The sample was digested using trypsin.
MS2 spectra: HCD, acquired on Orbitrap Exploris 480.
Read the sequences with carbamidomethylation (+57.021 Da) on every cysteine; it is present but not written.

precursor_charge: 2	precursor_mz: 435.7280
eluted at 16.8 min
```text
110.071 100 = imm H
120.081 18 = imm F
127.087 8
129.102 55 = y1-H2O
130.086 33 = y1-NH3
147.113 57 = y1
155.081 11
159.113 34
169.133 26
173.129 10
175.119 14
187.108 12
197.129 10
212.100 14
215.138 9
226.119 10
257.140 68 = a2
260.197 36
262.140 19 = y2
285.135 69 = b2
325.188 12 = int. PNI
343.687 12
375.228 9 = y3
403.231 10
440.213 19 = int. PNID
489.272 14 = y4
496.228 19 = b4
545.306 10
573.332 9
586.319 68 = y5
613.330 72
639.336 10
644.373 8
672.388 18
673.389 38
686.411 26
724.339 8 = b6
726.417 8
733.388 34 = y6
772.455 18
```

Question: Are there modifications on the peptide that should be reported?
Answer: Nope.

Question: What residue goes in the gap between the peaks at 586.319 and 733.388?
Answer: For a gap of 147.069, the match is phenylalanine (F), with residue mass 147.068.

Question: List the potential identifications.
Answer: HFPNIDK - 99%

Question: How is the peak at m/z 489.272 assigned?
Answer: m/z 489.272 is y4: the last 4 residues (NIDK), charge 1+.

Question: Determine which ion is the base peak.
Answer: Assignment for m/z 110.071: imm H, i.e. the immonium ion of histidine.